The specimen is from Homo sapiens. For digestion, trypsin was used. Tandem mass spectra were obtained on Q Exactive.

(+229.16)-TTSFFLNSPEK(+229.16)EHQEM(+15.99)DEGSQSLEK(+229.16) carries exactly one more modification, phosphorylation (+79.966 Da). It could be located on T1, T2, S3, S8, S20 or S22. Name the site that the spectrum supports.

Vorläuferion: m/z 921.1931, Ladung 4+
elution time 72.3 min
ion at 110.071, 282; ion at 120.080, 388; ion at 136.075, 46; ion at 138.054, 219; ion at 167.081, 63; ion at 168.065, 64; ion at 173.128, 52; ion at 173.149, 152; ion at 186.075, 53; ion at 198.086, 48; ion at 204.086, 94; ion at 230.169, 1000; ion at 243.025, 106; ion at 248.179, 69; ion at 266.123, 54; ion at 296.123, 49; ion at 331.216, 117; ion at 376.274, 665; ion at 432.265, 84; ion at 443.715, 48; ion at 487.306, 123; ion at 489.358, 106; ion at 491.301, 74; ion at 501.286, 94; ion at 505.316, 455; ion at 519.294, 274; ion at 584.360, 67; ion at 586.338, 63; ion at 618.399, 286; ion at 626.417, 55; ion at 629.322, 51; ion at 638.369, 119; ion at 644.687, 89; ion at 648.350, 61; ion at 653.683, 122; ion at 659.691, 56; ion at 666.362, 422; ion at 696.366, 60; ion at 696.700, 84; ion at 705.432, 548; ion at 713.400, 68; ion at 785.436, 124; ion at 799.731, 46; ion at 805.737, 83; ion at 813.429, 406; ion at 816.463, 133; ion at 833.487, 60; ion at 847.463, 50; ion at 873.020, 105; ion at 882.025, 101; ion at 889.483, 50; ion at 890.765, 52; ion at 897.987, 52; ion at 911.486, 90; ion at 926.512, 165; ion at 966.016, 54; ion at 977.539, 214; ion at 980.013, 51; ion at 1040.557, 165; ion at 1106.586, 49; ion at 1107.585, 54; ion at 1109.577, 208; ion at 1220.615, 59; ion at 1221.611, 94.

Position of the modification: S8. Written out: (+229.16)-TTSFFLNS(+79.97)PEK(+229.16)EHQEM(+15.99)DEGSQSLEK(+229.16). b3+ at 519.294, b4+ at 666.362 and b5+ at 813.429: consistent with S8, not with S3. Checked against b3+ at 519.294, b4+ at 666.362 and b5+ at 813.429: S8 fits, no fit for T2. The site that agrees with b3+ at 519.294, b4+ at 666.362 and b5+ at 813.429 is S8 and not T1.

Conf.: confident, 99%
Explained peaks: y1+ = 376.274; y2+ = 505.316; y3+ = 618.399; y4+ = 705.432; y5+ = 833.487; y7+ = 977.539; y8+ = 1106.586; y9+ = 1221.611; b1+ = 331.216; b2+ = 432.265; b3+ = 519.294; b4+ = 666.362; b5+ = 813.429; b6+ = 926.512; b7+ = 1040.557; y2-H2O+ = 487.306; y5-NH3+ = 816.463; b3-H2O+ = 501.286; b4-H2O+ = 648.350; b8-H3PO4+ = 1109.577; b12-H3PO4++ = 911.486; b13-H3PO4++ = 980.013; a3+ = 491.301; a4+ = 638.369; a5+ = 785.436; int HQ = 266.123; int PEK(+229.16) = 584.360; int PEK(+229.16)E = 713.400; imm(H) = 110.071; imm(F) = 120.080; whole tag = 230.169; y8+ 13C = 1107.585